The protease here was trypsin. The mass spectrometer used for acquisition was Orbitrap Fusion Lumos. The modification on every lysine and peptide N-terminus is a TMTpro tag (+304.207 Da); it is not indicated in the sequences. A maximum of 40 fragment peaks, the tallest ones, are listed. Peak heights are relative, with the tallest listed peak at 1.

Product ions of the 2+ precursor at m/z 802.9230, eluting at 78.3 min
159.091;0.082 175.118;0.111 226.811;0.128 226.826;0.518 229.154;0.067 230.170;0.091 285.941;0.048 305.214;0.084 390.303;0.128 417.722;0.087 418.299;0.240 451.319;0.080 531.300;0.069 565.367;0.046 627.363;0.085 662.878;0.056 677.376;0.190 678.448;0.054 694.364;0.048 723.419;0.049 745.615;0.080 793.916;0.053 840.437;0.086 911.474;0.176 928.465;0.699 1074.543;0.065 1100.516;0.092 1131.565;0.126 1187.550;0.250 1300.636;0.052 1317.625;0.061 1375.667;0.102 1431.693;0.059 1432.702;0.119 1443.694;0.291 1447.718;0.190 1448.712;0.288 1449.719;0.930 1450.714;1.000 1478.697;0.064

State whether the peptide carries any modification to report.
None to report.

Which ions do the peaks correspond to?
159.091 imm W
175.118 y1
305.214 intact tag
390.303 a1
418.299 b1
531.300 y4
677.376 b4
694.364 y5
793.916 precursor-H2O(2+)
840.437 b5
911.474 b6
928.465 y7
1074.543 b7
1100.516 y9
1131.565 b8
1187.550 y10
1317.625 b9

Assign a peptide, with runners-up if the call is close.
1. ISGDYAYGWLR	99%